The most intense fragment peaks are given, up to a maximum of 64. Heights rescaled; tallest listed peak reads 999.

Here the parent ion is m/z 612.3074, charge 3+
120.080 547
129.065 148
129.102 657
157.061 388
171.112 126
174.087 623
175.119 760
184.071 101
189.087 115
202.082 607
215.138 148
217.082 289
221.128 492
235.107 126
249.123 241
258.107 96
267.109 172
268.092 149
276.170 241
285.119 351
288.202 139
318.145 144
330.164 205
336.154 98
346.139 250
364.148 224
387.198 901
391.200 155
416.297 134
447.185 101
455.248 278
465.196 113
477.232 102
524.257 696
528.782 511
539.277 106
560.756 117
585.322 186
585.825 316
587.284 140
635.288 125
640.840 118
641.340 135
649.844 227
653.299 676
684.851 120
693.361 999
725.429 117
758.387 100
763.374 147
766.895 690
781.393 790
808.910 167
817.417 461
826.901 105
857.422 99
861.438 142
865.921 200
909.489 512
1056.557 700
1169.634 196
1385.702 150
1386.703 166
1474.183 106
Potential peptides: {"NSTFSEIFKKEHPDR": 0.99}
Modified residues: none
Molecular formula: C81H123N23O26
Intensity explained: 80%
Cleavages seen: 12 of 14
Species: Homo sapiens
Measured neutral mass: 1833.900 Da
Order not fixed by the main ion series: N1-S2, P13-D14
Fragment ions: immonium F 120.080, a(2) 174.087, y(1) 175.119, b(2)-H2O 184.071, ST internal 189.087, b(2) 202.082, SE internal 217.082, TF-CO internal 221.128, FS internal 235.107, TF internal 249.123, EH internal 267.109, FK internal 276.170, b(3)-H2O 285.119, y(5)-H2O^2 318.145, SEI internal 330.164, STF internal 336.154, FSE-H2O internal 346.139, FSE internal 364.148, y(3) 387.198, y(6)^2 391.200, y(7)^2 455.248, TFSE internal 465.196, FSEI internal 477.232, y(4) 524.257, y(8)^2 528.782, y(9)^2 585.322, y(5)-H2O 635.288, y(10)-H2O^2 640.840, y(10)-H2O^2+i 641.340, y(10)^2 649.844, y(5) 653.299, y(11)-NH3^2 684.851, y(11)^2 693.361, y(12)-NH3^2 758.387, y(12)^2 766.895, y(6) 781.393, y(13)-NH3^2 808.910, y(13)^2 817.417, y(7) 909.489, y(8) 1056.557, y(9) 1169.634, y(11) 1385.702, y(11)+i 1386.703

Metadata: The sample is from Homo sapiens. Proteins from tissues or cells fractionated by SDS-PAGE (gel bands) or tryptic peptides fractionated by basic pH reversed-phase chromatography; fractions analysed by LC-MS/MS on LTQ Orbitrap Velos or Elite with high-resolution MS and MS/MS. Sample details: clinical group: histologically normal; time: fetal; material: testis; extract: basic reversed-phase peptide fractionation; method: basic reversed-phase fractionation, LTQ Orbitrap Elite; fraction: 06. Cleavage enzyme: trypsin. Fragment ions were generated by HCD.